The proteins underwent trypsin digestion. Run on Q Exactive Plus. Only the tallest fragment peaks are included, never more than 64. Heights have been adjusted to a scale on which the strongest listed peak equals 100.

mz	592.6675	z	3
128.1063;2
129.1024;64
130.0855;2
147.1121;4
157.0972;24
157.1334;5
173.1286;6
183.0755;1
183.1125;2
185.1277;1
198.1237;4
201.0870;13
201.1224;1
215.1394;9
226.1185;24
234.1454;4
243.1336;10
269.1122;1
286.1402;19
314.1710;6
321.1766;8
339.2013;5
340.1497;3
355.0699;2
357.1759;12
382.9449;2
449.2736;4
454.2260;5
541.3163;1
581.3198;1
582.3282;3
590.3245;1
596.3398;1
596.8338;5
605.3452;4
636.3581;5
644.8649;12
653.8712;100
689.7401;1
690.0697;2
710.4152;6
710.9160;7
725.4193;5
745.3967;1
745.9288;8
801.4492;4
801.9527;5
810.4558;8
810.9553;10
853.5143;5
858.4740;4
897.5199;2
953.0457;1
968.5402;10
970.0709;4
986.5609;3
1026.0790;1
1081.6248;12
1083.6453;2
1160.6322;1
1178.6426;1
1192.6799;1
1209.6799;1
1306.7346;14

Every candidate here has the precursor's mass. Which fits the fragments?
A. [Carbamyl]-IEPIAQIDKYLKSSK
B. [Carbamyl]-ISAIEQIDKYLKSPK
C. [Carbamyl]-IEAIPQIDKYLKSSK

Option C. Matched b and y ions per candidate: 15 for A, 3 for B and 19 for C.

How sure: high, 85%
Fragment assignments: {"y1": 147.1121, "y2": 234.1454, "y3": 321.1766, "y4": 449.2736, "y6": 725.4193, "y7": 853.5143, "y8": 968.5402, "y9": 1081.6248, "y9^2": 541.3163, "y10": 1209.6799, "y10^2": 605.3452, "y11": 1306.7346, "y11^2": 653.8712, "y12^2": 710.4152, "y13^2": 745.9288, "y14^2": 810.4558, "b1": 157.0972, "b2": 286.1402, "b3": 357.1759, "y1-NH3": 130.0855, "y10-H2O^2": 596.3398, "y10-NH3^2": 596.8338, "y11-H2O^2": 644.8649, "y14-H2O^2": 801.4492, "a1": 129.1024, "AI-CO internal": 157.1334, "EA-H2O internal": 183.0755, "AI internal": 185.1277, "PQ-CO internal": 198.1237, "EA internal": 201.0870, "PQ internal": 226.1185, "EAI internal": 314.1710, "IPQ internal": 339.2013, "PQID internal": 454.2260, "PQIDK internal": 582.3282, "y12^2 13C": 710.9160, "y14-H2O^2 13C": 801.9527, "y14^2 13C": 810.9553}